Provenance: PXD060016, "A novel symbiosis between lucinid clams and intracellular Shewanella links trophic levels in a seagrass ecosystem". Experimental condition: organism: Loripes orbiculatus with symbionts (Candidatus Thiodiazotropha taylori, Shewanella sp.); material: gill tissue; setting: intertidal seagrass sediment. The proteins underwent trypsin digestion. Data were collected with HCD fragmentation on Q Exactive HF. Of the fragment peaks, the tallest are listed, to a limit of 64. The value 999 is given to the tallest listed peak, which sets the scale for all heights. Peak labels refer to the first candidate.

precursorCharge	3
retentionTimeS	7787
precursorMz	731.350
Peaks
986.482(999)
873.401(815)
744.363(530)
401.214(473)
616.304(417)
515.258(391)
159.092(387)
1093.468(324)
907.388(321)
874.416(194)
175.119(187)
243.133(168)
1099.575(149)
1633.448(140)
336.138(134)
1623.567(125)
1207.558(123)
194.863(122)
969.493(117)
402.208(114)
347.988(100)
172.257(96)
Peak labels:
175.119 y1
401.214 y3
515.258 y4
616.304 y5
744.363 y6
873.401 y7
986.482 y8
1099.575 y9
336.138 b3
907.388 b8
1093.468 b9
243.133 internal-LE
159.092 imm W
Rank 1: MGFIDDVEWILEQTNPER (99%)
PTMs: none
Calculated monoisotopic mass: 2191.0256 Da
Measured neutral mass: 2191.028 Da